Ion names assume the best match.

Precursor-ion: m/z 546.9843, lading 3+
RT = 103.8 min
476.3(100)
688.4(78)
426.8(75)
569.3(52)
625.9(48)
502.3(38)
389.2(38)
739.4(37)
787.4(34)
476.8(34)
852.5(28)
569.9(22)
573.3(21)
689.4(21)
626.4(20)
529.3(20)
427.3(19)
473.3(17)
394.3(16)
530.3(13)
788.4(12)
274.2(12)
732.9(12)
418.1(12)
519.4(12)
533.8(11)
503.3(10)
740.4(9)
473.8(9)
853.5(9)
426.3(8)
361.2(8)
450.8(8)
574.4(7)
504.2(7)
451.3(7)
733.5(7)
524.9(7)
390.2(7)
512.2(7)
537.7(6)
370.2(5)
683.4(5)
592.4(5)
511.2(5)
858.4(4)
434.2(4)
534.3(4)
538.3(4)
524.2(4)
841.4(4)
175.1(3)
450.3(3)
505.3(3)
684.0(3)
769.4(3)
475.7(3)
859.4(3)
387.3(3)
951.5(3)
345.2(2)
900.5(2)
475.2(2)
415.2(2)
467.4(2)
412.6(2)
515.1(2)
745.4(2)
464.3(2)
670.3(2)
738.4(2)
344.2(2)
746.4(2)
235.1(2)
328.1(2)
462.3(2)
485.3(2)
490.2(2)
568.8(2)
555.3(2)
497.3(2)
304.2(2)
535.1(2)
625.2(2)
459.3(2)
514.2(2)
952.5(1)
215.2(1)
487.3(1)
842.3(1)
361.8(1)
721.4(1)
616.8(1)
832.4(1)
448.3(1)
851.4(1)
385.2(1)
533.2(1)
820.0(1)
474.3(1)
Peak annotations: {"y1 +R": 175.1, "y2 +V": 274.2, "y3 +D": 389.2, "y4 +L": 502.3, "y5 +A": 573.3, "y6 +D": 688.4, "y7 +V": 787.4, "y7^2": 394.3, "y8 +L": 900.5, "y8^2": 450.8, "b3 +[TMTpro]-SLS": 592.4, "b4 +F": 739.4, "b5 +L": 852.5, "b5^2": 426.8, "b6 +V": 951.5, "b6^2": 476.3, "b7^2 +D": 533.8, "b8^2 +A": 569.3, "b9^2 +L": 625.9, "b10^2 +D": 683.4, "b11^2 +V": 732.9, "y7-H2O": 769.4, "y3 M+1": 390.2, "y4 M+1": 503.3, "y6 M+1": 689.4, "b4 M+1": 740.4, "y7 M+1": 788.4, "b5 M+1": 853.5, "b6 M+1": 952.5}
ID: [TMTpro]-SLSFLVDALDVR
Reliability: confident, 99%
Formula: C68[13C]7H124N16[15N]2O22
Calculated monoisotopic mass: 1637.9313 Da
Mass error: -0.1 ppm
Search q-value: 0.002
Taxon: Streptomyces formicae
Neutral mass: 1637.931 Da
Specificity: one end was not made by the enzyme
Stretches of unproven order: S1-S3

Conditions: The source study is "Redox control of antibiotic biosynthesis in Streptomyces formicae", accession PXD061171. The origin of the sample is Streptomyces formicae. Peptides were generated by digestion with trypsin. The mass spectrometer used was Orbitrap Eclipse, with CID as the fragmentation method. Fragments were measured at unit resolution, so match them within 0.5 m/z.